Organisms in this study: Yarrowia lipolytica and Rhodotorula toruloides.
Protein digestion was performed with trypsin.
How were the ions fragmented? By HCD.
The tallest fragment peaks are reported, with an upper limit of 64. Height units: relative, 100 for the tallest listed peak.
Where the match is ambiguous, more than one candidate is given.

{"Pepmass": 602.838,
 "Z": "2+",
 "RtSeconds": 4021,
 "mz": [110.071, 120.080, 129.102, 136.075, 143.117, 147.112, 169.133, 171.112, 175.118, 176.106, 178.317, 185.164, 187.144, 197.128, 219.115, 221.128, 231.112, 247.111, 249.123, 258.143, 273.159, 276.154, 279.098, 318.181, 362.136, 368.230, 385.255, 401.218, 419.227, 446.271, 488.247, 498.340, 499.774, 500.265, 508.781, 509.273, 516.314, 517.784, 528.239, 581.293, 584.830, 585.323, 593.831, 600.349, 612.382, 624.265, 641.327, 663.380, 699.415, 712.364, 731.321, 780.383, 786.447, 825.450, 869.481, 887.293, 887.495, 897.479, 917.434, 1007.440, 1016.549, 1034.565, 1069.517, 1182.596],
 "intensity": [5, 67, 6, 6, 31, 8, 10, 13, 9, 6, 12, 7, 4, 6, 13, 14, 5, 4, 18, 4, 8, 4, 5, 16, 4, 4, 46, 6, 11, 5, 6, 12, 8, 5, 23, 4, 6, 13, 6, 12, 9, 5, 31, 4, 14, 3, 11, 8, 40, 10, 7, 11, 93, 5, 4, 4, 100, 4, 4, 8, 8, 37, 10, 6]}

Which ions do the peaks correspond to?
175.12 = y1, 385.26 = y3, 498.34 = y4, 612.38 = y5, 699.42 = y6, 786.45 = y7, 887.50 = y8, 1034.57 = y9, 517.78 = y9^2+, 171.11 = b2, 318.18 = b3, 419.23 = b4, 368.23 = y3-17, 869.48 = y8-18, 1016.55 = y9-18, 508.78 = y9-18^2+, 509.27 = y9-17^2+, 401.22 = b4-18, 488.25 = b5-18, 143.12 = a2, 593.83 = precursor-18^2+, 221.13 = int FT-28, 231.11 = int FT-18, 249.12 = int FT, 120.08 = immonium F

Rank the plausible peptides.
GLFTSSNLPLR
Estimated probability: 99%